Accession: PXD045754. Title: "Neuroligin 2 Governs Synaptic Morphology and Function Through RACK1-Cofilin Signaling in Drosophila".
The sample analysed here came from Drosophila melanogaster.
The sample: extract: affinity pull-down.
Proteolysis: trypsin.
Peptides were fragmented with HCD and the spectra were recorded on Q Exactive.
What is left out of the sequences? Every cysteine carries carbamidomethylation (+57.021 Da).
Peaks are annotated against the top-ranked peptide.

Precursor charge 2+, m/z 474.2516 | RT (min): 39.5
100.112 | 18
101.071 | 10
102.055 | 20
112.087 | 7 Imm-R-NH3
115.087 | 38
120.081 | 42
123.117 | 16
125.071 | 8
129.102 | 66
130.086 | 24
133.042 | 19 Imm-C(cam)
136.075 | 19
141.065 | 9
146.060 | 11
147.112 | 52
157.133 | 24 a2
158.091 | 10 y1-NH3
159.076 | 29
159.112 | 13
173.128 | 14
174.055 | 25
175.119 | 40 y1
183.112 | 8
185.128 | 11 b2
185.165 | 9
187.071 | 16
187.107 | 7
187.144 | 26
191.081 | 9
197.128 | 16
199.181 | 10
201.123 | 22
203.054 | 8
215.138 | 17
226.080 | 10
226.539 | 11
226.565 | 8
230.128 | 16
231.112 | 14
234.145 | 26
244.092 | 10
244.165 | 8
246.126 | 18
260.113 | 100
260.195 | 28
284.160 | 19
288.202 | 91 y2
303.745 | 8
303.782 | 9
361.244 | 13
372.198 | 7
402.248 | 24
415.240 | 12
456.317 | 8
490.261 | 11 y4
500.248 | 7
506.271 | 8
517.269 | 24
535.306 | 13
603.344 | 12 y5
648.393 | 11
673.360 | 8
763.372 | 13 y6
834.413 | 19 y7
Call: IACLSDIR
Confidence: confident
Calculated monoisotopic mass: 946.4906 Da
Precursor mass error: -2.1 ppm
Explained intensity: 21%
Bonds covered: 6 of 7
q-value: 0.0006
Measured neutral mass: 946.489 Da